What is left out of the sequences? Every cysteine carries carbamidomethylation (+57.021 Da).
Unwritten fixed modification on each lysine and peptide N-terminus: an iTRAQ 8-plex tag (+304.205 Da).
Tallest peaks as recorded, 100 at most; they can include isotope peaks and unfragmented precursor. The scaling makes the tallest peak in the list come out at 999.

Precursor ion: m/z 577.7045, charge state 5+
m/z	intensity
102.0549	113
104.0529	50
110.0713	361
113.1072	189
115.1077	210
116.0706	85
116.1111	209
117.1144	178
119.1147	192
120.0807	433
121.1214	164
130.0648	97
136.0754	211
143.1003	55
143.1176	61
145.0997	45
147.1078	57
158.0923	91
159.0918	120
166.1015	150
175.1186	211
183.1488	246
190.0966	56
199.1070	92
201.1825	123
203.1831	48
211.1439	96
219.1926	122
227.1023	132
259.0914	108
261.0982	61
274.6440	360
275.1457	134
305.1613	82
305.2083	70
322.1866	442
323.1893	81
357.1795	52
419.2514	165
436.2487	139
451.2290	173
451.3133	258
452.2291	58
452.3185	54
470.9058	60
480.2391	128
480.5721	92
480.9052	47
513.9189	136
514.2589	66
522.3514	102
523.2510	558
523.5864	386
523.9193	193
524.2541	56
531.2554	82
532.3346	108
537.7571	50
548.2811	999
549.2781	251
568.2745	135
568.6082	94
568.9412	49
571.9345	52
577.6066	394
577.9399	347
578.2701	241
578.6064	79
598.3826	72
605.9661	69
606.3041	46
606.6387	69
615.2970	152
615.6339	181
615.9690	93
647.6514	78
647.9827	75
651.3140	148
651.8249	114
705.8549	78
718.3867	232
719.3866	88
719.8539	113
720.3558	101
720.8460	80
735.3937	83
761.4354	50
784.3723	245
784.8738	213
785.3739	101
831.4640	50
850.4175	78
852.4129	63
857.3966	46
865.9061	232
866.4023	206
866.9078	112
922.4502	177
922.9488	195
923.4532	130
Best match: MIADDHSLNHEYLPILGLPEFR
Reliability: high
Could also be: none in contention
Molecular formula: C124[13C]7H202N33[15N]O37S
Calculated mass: 2883.4896 Da
Intensity explained: 67%
Bonds covered: 16 of 21
Organism: Ctenopharyngodon idella
Precursor neutral mass: 2883.486 Da
Fragment matches: y4 at 548.28 | b11+++ at 523.25 | y2 at 322.19 | b11+++ 13C at 523.59 | imm H at 110.07 | y4++ at 274.64 | int(LP-CO) at 183.15 | b11++ at 784.37 | b12++ at 865.91 | y6 at 718.39 | b11++ 13C at 784.87 | imm Y at 136.08 | y1 at 175.12 | reporter at 115.11 | reporter at 116.11 | b12++ 13C at 866.40 | b13++ 13C at 922.95 | b11+++ 13C2 at 523.92 | reporter at 119.11 | reporter at 113.11 | b13+++ 13C at 615.63 | reporter at 117.11 | b13++ at 922.45 | y3 at 451.23 | reporter at 121.12 | b13+++ at 615.30 | b9++ at 651.31 | b1 at 436.25 | y4++ 13C at 275.15 | int(PE) at 227.10 | b13++ 13C2 at 923.45 | b10+++ at 480.24 | b10++ at 719.85 | imm E at 102.05 | b12++ 13C2 at 866.91 | b11++ 13C2 at 785.37 | b10++ 13C at 720.36 | int(LP) at 211.14 | b13+++ 13C2 at 615.97 | b10+++ 13C at 480.57 | int(PE-CO) at 199.11 | y1-NH3 at 158.09 | y6 13C at 719.39 | b4 at 735.39 | y2-NH3 at 305.16 | y4-NH3 at 531.26 | y2 13C at 323.19 | b14+++ at 647.65 | b5 at 850.42 | b14+++ 13C at 647.98 | y3 13C at 452.23 | b11+++ 13C3 at 524.25 | imm M at 104.05 | y7 at 831.46 | b7++ at 537.76 | b10+++ 13C2 at 480.91 | b12-NH3++ at 857.40

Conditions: The proteins had been digested by trypsin. Instrument | Q Exactive.